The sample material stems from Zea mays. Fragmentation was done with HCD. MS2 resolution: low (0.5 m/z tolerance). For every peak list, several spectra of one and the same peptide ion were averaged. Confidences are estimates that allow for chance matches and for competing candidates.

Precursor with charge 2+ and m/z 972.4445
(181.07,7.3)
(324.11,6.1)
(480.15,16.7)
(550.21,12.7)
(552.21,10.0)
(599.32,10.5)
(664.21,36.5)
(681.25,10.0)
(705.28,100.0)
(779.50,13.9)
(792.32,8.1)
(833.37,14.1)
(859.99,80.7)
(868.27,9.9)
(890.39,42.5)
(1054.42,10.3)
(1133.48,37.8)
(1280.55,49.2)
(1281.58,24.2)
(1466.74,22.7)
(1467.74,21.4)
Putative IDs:
* PQHDADFGWGKPQSMSR - 0.99
Modified residues: none
Elemental formula: C84H122N26O26S
Bond coverage: 9 of 16
Order taken from the database: P1-Q2, H3-D4, A5-D6, P12-Q13, S14-R17
Interpreted peaks: y(4) (480.15); y(6) (705.28); y(7) (833.37); y(8) (890.39); y(10) (1133.48); y(11) (1280.55); y(13) (1466.74); y(15)²⁺ (859.99); b(6) (664.21); b(8) (868.27); b(9) (1054.42); y(11) M+1 (1281.58); y(13) M+1 (1467.74)